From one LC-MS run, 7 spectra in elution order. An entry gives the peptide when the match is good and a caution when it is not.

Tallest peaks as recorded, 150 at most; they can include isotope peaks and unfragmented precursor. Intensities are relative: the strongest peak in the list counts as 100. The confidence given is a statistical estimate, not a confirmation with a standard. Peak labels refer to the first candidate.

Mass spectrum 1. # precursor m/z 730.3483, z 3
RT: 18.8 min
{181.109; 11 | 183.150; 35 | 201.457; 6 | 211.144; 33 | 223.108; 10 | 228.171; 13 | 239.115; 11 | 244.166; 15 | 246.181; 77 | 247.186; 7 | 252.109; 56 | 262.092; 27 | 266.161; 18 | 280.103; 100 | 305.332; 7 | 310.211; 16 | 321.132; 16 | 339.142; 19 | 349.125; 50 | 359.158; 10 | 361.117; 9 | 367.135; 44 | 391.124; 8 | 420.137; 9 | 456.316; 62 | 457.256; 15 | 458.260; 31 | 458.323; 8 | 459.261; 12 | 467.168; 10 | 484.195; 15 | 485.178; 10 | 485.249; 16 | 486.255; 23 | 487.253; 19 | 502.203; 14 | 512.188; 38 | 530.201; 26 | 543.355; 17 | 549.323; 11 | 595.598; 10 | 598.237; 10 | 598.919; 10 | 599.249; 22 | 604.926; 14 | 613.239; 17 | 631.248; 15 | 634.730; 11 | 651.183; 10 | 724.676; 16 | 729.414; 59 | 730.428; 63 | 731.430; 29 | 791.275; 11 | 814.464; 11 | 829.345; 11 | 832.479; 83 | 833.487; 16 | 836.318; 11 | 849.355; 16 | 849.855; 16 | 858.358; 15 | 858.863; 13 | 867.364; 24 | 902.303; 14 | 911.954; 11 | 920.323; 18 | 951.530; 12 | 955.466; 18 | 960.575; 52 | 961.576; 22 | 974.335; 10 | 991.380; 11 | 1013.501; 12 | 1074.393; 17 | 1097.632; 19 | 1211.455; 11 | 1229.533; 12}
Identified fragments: 246.181 = y2; 456.316 = y4; 543.355 = y5; 832.479 = y8; 960.575 = y9; 1097.632 = y10; 549.323 = y10++; 911.954 = y16++; 955.466 = y17++; 280.103 = b2; 367.135 = b3; 530.201 = b4; 631.248 = b5; 791.275 = b6; 920.323 = b7; 867.364 = b15++; 228.171 = y2-H2O; 814.464 = y8-H2O; 262.092 = b2-H2O; 349.125 = b3-H2O; 512.188 = b4-H2O; 613.239 = b5-H2O; 902.303 = b7-H2O; 974.335 = b8-NH3; 1074.393 = b9-H2O; 1211.455 = b10-H2O; 858.358 = b15-H2O++; 252.109 = a2; 339.142 = a3; 502.203 = a4; 724.676 = precursor-NH3+++; 183.150 = int. PI-CO; 211.144 = int. PI; 239.115 = int. TH; 266.161 = int. HK; 310.211 = int. PIV; 361.117 = int. C(cam)EA; 247.186 = y2 13C; 833.487 = y8 13C; 858.863 = b15-H2O++ 13C; 961.576 = y9 13C
Candidates:
#1 (fo)-HNSYTC(cam)EATHKTSTSPIVK: 85%
#2 something unlisted: 15%
Calculated mass: 2188.0219 Da | Bond coverage: 12 of 18

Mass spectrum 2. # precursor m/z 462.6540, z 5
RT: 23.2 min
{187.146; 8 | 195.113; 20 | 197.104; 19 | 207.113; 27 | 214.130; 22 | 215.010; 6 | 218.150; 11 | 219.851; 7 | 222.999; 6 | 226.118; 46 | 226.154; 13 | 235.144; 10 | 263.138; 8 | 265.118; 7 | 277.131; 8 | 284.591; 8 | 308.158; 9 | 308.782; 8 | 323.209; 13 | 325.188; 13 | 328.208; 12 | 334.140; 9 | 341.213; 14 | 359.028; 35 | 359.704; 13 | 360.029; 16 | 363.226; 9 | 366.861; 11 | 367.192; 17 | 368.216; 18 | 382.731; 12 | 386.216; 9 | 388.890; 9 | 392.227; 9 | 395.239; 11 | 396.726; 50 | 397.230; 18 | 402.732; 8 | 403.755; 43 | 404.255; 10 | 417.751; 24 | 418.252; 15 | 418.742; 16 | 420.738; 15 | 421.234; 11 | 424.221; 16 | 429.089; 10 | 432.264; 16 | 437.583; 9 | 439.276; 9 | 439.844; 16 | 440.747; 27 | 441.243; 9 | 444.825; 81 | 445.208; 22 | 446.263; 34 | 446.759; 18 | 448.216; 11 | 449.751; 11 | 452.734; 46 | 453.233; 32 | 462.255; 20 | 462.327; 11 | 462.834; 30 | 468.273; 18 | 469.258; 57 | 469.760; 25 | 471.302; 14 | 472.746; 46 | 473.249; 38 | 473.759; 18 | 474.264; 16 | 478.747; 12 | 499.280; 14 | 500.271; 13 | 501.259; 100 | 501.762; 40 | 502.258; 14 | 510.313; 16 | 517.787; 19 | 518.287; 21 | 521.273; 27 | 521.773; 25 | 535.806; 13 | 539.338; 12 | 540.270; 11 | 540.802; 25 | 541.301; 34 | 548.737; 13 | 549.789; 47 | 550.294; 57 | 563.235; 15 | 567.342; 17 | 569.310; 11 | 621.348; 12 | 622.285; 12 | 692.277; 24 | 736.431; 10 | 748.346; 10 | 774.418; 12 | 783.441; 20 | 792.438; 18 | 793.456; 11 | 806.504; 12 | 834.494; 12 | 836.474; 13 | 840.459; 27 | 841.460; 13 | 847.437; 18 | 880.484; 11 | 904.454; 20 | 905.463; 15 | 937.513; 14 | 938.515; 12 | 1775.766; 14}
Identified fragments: none made
Candidates: no reliable match

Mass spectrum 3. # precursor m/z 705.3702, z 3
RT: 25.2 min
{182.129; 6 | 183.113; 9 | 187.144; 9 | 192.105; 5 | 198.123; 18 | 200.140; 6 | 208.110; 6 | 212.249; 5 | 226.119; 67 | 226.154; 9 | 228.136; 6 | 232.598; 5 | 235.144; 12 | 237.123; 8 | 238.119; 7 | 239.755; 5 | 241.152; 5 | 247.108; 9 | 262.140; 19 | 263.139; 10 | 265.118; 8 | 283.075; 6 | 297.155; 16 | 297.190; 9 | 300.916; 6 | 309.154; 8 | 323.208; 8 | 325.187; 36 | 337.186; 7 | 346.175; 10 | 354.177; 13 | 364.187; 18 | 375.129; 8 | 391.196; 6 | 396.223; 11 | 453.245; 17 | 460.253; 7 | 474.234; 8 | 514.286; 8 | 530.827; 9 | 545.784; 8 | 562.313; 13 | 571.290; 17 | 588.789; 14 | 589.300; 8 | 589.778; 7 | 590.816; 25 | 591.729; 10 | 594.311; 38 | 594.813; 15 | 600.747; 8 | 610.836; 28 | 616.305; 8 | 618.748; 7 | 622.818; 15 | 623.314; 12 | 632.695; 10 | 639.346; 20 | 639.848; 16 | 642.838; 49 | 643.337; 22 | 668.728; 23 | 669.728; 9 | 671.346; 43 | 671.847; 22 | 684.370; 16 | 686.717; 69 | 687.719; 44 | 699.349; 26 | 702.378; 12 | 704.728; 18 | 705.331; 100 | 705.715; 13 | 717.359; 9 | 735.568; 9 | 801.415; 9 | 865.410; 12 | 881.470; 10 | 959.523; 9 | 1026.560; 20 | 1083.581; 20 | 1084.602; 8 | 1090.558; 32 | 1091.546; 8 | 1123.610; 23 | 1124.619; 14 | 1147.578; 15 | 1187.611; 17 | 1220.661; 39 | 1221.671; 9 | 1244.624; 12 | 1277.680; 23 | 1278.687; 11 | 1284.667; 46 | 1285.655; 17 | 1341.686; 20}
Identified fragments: 262.140 = y2; 865.410 = y7; 1090.558 = y9; 545.784 = y9++; 1187.611 = y10; 594.311 = y10++; 1284.667 = y11; 642.838 = y11++; 226.119 = b2; 354.177 = b3; 453.245 = b4; 616.305 = b5; 717.359 = b6; 801.415 = y7-CH4SO; 1026.560 = y9-CH4SO; 1123.610 = y10-CH4SO; 562.313 = y10-CH4SO++; 1220.661 = y11-CH4SO; 610.836 = y11-CH4SO++; 208.110 = b2-H2O; 699.349 = b6-H2O; 198.123 = a2; 323.208 = int. PPK; 325.187 = int. PQV; 346.175 = int. VYT-H2O; 364.187 = int. VYT; 391.196 = int. QVY; 589.300 = int. PQVYT; 702.378 = int. PQVYTI; 594.813 = y10++ 13C; 643.337 = y11++ 13C; 1124.619 = y10-CH4SO 13C; 1221.671 = y11-CH4SO 13C
Candidates:
#1 (cam)-APQVYTIPPPKEQM(ox)AKDK: 70%
#2 something unlisted: 30%

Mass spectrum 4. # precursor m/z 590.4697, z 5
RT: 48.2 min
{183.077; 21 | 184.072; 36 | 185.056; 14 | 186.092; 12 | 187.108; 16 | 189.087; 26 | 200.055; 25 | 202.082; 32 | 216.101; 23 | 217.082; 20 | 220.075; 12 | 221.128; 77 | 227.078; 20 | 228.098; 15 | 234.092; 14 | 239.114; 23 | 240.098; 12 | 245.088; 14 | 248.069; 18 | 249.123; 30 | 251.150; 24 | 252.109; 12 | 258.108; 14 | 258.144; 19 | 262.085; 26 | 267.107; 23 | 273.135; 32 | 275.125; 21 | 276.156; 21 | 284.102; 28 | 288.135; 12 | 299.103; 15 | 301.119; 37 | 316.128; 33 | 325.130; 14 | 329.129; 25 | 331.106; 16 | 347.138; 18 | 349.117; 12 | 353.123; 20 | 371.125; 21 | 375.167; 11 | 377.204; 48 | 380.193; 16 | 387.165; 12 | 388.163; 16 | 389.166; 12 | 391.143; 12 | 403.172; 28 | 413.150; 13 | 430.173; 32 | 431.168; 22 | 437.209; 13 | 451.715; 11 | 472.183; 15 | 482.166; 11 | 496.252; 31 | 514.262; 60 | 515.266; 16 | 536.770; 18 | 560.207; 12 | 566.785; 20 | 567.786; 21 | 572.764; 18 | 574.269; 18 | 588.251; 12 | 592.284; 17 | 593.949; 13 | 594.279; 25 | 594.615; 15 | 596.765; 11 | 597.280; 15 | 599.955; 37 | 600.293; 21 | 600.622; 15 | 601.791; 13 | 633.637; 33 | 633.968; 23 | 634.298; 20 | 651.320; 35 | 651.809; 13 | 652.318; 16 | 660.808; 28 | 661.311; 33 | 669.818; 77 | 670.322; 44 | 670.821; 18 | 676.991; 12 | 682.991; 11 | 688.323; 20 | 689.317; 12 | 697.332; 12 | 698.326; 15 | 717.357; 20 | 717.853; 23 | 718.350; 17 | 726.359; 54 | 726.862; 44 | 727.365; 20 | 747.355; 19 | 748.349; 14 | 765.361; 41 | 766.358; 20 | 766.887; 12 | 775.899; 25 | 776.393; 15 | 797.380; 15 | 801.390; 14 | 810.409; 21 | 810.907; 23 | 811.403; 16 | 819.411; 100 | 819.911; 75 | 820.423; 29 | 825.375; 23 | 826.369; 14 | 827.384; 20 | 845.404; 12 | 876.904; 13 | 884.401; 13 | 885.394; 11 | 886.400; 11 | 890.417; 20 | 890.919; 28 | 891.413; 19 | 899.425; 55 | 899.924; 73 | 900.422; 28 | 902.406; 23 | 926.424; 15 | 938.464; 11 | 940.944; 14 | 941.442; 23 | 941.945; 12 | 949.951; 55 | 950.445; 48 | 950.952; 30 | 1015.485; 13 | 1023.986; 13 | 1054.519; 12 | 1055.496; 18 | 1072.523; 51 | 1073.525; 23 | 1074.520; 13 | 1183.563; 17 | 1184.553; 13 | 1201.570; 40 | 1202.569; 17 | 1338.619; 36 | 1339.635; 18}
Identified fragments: 276.156 = y2; 377.204 = y3; 514.262 = y4; 651.320 = y5; 765.361 = y6; 451.715 = y7++; 1072.523 = y9; 536.770 = y9++; 1201.570 = y10; 1338.619 = y11; 669.818 = y11++; 726.359 = y12++; 775.899 = y13++; 819.411 = y14++; 899.425 = y15++; 599.955 = y15+++; 949.951 = y16++; 633.637 = y16+++; 245.088 = b2; 431.168 = b3; 560.207 = b4; 258.144 = y2-H2O; 496.252 = y4-H2O; 249.123 = y4-NH3++; 747.355 = y6-H2O; 884.401 = y7-H2O; 1054.519 = y9-H2O; 1055.496 = y9-NH3; 1183.563 = y10-H2O; 592.284 = y10-H2O++; 660.808 = y11-H2O++; 661.311 = y11-NH3++; 717.357 = y12-H2O++; 717.853 = y12-NH3++; 766.887 = y13-H2O++; 810.409 = y14-H2O++; 890.417 = y15-H2O++; 890.919 = y15-NH3++; 940.944 = y16-H2O++; 941.442 = y16-NH3++; 227.078 = b2-H2O; 413.150 = b3-H2O; 403.172 = a3; 187.108 = int. SV; 220.075 = int. C(cam)S-CO; 234.092 = int. TC(cam)-CO; 239.114 = int. HT; 240.098 = int. EAG-H2O; 248.069 = int. C(cam)S; 251.150 = int. LH; 252.109 = int. HN; 258.108 = int. EAG; 262.085 = int. TC(cam); 267.107 = int. HE; 275.125 = int. HH; 288.135 = int. WE-CO; 316.128 = int. WE; 329.129 = int. C(cam)SV-H2O; 331.106 = int. TC(cam)S-H2O; 347.138 = int. C(cam)SV; 349.117 = int. TC(cam)S; 380.193 = int. LHE; 387.165 = int. WEA; 389.166 = int. HNH; 430.173 = int. NWE; 515.266 = y4 13C; 600.293 = y15+++ 13C; 600.622 = y15+++ 13C2; 633.968 = y16+++ 13C; 634.298 = y16+++ 13C2; 670.322 = y11++ 13C; 670.821 = y11++ 13C2; 718.350 = y12-NH3++ 13C; 726.862 = y12++ 13C; 727.365 = y12++ 13C2; 766.358 = y6 13C; 810.907 = y14-H2O++ 13C; 811.403 = y14-H2O++ 13C2; 819.911 = y14++ 13C; 891.413 = y15-NH3++ 13C; 899.924 = y15++ 13C; 900.422 = y15++ 13C2; 941.945 = y16-NH3++ 13C; 950.445 = y16++ 13C; 950.952 = y16++ 13C2; 1073.525 = y9 13C; 1074.520 = y9 13C2; 1202.569 = y10 13C
Candidates:
#1 (carb)-SNWEAGNTFTC(cam)SVLHEGLHNHHTEK: 40%
#2 something unlisted: 60%

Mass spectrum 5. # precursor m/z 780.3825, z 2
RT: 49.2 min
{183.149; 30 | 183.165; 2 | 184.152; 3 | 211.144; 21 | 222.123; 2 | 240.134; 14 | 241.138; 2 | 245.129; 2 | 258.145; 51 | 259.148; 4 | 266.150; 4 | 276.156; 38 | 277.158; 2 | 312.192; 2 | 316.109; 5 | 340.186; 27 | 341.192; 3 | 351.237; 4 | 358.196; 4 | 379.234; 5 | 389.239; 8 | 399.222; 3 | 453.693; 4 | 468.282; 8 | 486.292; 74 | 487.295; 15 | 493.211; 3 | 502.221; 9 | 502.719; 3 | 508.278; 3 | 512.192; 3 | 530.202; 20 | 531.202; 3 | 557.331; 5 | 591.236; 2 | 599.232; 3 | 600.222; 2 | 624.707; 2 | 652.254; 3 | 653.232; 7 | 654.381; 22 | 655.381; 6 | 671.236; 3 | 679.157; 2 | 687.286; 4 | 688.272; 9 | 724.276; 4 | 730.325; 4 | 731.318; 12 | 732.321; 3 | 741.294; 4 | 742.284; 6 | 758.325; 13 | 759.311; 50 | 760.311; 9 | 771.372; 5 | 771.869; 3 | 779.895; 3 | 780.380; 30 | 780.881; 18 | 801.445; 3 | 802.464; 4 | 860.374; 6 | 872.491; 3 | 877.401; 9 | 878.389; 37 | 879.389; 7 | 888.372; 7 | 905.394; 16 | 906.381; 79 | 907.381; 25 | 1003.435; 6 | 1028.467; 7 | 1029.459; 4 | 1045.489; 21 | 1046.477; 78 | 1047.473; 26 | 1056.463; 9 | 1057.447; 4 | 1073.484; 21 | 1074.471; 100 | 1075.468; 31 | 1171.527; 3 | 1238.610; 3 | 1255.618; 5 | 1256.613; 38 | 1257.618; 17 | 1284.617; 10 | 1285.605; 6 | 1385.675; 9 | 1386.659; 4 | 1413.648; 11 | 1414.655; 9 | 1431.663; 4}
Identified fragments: none made
Candidates: unidentified

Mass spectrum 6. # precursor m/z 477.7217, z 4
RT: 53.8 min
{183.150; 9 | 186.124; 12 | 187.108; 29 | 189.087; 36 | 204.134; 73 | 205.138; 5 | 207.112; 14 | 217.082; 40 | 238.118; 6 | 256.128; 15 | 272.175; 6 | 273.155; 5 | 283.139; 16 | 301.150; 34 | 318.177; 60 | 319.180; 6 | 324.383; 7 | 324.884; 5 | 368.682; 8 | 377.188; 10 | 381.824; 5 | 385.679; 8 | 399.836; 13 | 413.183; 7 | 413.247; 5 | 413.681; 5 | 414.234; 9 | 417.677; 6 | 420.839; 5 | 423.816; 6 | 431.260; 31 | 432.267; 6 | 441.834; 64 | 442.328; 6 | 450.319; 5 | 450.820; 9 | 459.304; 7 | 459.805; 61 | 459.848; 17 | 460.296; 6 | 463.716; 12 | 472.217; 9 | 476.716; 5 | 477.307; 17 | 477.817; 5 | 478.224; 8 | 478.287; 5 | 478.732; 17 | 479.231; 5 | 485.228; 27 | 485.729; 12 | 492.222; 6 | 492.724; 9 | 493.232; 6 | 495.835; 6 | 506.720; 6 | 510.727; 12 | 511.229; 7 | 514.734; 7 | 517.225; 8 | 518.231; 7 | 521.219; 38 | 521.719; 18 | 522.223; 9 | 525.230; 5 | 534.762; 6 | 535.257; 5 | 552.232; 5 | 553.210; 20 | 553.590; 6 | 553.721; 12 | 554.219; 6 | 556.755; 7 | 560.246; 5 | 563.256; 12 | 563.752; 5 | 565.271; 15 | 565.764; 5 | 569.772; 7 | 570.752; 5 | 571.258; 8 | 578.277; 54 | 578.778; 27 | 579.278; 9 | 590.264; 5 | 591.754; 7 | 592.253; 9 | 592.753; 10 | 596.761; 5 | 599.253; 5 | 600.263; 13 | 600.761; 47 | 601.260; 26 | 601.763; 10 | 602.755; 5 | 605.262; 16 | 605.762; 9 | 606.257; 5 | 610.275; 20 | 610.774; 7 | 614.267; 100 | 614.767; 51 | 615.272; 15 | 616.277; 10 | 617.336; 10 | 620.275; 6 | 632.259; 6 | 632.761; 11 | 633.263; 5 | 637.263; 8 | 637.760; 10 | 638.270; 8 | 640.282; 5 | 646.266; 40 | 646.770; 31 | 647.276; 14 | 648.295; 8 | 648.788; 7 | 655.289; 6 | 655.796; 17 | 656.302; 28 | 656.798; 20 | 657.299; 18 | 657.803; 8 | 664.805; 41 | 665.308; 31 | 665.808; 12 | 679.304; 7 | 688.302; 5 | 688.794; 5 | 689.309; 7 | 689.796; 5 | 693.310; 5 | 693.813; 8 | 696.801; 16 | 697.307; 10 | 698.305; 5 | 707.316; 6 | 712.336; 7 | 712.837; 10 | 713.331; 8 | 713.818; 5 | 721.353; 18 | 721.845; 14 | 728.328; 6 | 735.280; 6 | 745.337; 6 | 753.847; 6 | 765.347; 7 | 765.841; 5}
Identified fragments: 204.134 = y2; 318.177 = y3; 431.260 = y4; 617.336 = y5; 591.754 = y9++; 648.295 = y10++; 696.801 = y11++; 187.108 = b2; 569.772 = b10++; 646.266 = b11++; 186.124 = y2-H2O; 301.150 = y3-NH3; 413.247 = y4-H2O; 414.234 = y4-NH3; 664.805 = y11-CH4SO++; 688.302 = y11-NH3++; 256.128 = b3-H2O; 637.263 = b11-H2O++; 637.760 = b11-NH3++; 205.138 = y2 13C; 319.180 = y3 13C; 432.267 = y4 13C; 592.253 = y9++ 13C; 592.753 = y9++ 13C2; 646.770 = b11++ 13C; 647.276 = b11++ 13C2; 665.308 = y11-CH4SO++ 13C; 665.808 = y11-CH4SO++ 13C2; 697.307 = y11++ 13C
Candidates:
#1 SVSELPIM(ox)HQDWLNGK, carrying a potassium ion in place of a proton (+37.956 Da) at an undetermined site: 85%
#2 something unlisted: 15%

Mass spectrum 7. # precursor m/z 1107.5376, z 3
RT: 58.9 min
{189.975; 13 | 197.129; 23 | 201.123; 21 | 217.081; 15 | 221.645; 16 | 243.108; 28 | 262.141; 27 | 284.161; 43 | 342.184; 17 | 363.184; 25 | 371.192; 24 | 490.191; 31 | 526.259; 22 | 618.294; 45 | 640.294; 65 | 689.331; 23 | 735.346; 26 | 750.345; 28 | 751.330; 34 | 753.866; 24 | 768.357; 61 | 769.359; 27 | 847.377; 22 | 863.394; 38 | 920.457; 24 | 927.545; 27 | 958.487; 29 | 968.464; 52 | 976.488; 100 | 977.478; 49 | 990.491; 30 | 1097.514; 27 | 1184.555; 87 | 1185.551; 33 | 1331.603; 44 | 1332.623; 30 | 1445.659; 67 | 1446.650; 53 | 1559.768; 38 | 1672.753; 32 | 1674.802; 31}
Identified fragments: 262.141 = y2; 363.184 = y3; 526.259 = y4; 640.294 = y5; 768.357 = y6; 968.464 = y8; 1097.514 = y9; 1184.555 = y10; 1331.603 = y11; 1445.659 = y12; 1672.753 = y14; 1559.768 = y28++; 201.123 = b2; 863.394 = b8; 976.488 = b9; 750.345 = y6-H2O; 751.330 = y6-NH3; 958.487 = b9-H2O; 197.129 = int. PV; 217.081 = int. TD; 243.108 = int. QN; 284.161 = int. PVS; 371.192 = int. PVSS; 769.359 = y6 13C; 1185.551 = y10 13C; 1446.650 = y12 13C
Candidates:
#1 LSSAKTDC(cam)LPVSSTAQNINFSESIQNYTDK at M+2: 85%
#2 something unlisted: 15%
Calculated mass: 3317.5722 Da | Bond coverage: 14 of 29 | From protein: RecQ-like DNA helicase BLM (BLM, P54132) | Location: 600-629 | Protein's organism: Homo sapiens

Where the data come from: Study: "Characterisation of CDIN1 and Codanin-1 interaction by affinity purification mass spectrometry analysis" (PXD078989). Sample from Homo sapiens. FLAG-M2 magnetic bead immunoprecipitation; on-bead urea denaturation, TCEP reduction, chloroacetamide alkylation, LysC/trypsin digestion, C18 stage tip cleanup (SP3 for detergent-containing samples); LC-MS/MS on Q Exactive. Sample conditions: strain: HUDEP-2. Protease for the digest: trypsin. Spectra from Q Exactive, fragmentation method HCD.